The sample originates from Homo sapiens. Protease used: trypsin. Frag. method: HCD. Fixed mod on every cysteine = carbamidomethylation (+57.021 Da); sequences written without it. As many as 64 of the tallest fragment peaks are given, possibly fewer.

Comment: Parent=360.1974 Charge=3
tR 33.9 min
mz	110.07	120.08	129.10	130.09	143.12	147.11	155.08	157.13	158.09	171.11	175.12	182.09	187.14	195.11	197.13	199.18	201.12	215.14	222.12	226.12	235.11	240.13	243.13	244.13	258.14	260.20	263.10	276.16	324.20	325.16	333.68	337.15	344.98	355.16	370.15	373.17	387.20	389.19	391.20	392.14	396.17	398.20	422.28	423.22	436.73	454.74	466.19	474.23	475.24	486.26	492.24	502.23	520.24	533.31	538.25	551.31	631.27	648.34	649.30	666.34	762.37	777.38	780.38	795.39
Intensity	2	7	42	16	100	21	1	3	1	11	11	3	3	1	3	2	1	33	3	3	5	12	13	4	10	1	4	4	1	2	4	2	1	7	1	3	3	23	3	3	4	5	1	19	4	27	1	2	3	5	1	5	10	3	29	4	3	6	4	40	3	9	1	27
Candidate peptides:
1. GLLEKDFQ[+0.9840]K, probability 99%
Mods: deamidation on Q8 | Error: -0.2 ppm | Share of listed intensity explained: 83% | Bonds covered: 7 of 8 | Species: Homo sapiens | Neutral mass: 1077.570 Da | Order taken from the database: G1-L2
Peak assignments:
mz,ion
120.08,F immonium
129.10,y(1)-H2O
130.09,y(1)-NH3
143.12,a(2)
147.11,y(1)
171.11,b(2)
215.14,int. LE-CO
235.11,int. DF-CO
243.13,int. LE
244.13,int. KD
258.14,y(2)-H2O
263.10,int. DF
276.16,y(2)
325.16,y(5)-NH3++
333.68,y(5)++
355.16,int. EKD-H2O
373.17,int. EKD
389.19,y(6)-H2O++
391.20,int. KDF
392.14,int. DFQ[+0.9840]
398.20,y(6)++
423.22,y(3)
454.74,y(7)++
486.26,int. LEKD
520.24,y(4)-H2O
538.25,y(4)
648.34,y(5)-H2O
666.34,y(5)
777.38,y(6)-H2O
795.39,y(6)